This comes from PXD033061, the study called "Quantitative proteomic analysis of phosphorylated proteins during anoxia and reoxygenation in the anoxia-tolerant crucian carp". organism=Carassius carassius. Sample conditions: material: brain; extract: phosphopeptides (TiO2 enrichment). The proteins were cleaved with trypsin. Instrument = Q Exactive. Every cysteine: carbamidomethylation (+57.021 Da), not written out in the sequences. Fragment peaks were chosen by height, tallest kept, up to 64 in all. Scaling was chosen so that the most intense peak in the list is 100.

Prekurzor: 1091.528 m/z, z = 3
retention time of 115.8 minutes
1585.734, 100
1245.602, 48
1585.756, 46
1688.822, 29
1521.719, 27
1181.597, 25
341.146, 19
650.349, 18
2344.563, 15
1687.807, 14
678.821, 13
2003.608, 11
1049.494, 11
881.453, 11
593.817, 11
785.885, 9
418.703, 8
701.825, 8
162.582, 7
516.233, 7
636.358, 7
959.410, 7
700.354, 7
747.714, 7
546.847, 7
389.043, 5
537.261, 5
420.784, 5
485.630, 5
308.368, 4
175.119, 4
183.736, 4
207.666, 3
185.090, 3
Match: IPHLQYEVGSYDVSVPDQPVSFDAIHGM[Oxidation]R - 0.90
Matched intensity: 56%; Bond coverage: 8 of 28; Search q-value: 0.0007; Order not shown by the fragments: I1-E7, V8-D12, V13-V15, P16-Q18, P19-V20, S21-D23, A24-I25, H26-M28
Assigned peaks: y14 = 1585.734 | y11 = 1245.602 | y11-CH4SO = 1181.597 | int. PDQ = 341.146 | b15 = 1687.807 | y12-NH3++ = 678.821 | y9 = 1049.494 | b7 = 881.453 | b14-H2O++ = 785.885 | b12++ = 701.825 | y4 = 516.233 | y6-CH4SO = 636.358 | y6 = 700.354 | int. PDQPV = 537.261 | y1 = 175.119